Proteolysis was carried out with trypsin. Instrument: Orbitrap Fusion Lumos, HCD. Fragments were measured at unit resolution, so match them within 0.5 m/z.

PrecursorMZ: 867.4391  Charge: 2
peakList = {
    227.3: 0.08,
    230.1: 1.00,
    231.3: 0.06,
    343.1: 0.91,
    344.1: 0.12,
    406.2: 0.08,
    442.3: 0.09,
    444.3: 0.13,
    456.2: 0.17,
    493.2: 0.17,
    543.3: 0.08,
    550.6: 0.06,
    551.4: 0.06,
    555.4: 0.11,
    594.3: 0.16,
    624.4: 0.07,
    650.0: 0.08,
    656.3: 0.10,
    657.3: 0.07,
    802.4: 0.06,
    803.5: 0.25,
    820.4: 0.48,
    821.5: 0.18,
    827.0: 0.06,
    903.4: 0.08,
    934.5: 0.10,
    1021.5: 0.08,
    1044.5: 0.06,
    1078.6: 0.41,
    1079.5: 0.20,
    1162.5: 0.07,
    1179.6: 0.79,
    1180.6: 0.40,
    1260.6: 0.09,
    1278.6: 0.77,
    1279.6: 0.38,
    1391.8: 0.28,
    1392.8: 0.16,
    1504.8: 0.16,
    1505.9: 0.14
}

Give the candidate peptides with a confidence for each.
TQLIVTGSNPETSQMK
Assignment confidence: 99%

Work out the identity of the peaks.
| m/z | ion |
|---|---|
| 230.1 | b2+ |
| 343.1 | b3+ |
| 406.2 | y3+ |
| 456.2 | b4+ |
| 493.2 | y4+ |
| 555.4 | b5+ |
| 594.3 | y5+ |
| 656.3 | b6+ |
| 802.4 | y7-H2O+ |
| 803.5 | y7-NH3+ |
| 820.4 | y7+ |
| 821.5 | y7+ M+1 |
| 934.5 | y8+ |
| 1021.5 | y9+ |
| 1078.6 | y10+ |
| 1079.5 | y10+ M+1 |
| 1162.5 | y11-NH3+ |
| 1179.6 | y11+ |
| 1180.6 | y11+ M+1 |
| 1260.6 | y12-H2O+ |
| 1278.6 | y12+ |
| 1279.6 | y12+ M+1 |
| 1391.8 | y13+ |
| 1392.8 | y13+ M+1 |
| 1504.8 | y14+ |
| 1505.9 | y14+ M+1 |